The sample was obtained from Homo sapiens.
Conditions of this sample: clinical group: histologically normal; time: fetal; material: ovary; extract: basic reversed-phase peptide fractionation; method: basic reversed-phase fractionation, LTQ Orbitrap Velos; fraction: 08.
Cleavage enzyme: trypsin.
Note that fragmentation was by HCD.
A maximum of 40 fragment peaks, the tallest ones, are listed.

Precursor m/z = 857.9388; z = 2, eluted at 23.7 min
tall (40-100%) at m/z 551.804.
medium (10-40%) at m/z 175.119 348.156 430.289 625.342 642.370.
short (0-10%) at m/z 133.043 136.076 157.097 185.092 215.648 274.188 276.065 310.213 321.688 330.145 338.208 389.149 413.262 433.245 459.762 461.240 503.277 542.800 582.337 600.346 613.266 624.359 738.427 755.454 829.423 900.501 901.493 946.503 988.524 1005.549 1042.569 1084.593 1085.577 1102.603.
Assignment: (-17.03)-QLIC(+57.02)DPSYIPDRVR (confidence 0.99)
Explained intensity: 93%
Bond coverage: 9 of 13
Species: Homo sapiens
Order taken from the database: Q1-I3, C4-D5, P10-D11
Assignments: imm C(cam) 133.043; imm Y 136.076; internal PS-CO 157.097; y1 175.119; internal PS 185.092; y2 274.188; internal C(+57.02)D 276.065; a3 310.213; internal PSY-H2O 330.145; b3 338.208; internal PSY 348.156; internal IC(+57.02)D 389.149; y3-NH3 413.262; y3 430.289; y7²⁺ 459.762; internal PSYI 461.240; y8²⁺ 503.277; y9-H2O²⁺ 542.800; y9²⁺ 551.804; b5 613.266; y5-H2O 624.359; y5-NH3 625.342; y5 642.370; y6-NH3 738.427; y6 755.454; y7-H2O 900.501; y7-NH3 901.493; y8-NH3 988.524; y8 1005.549; y9-H2O 1084.593; y9-NH3 1085.577; y9 1102.603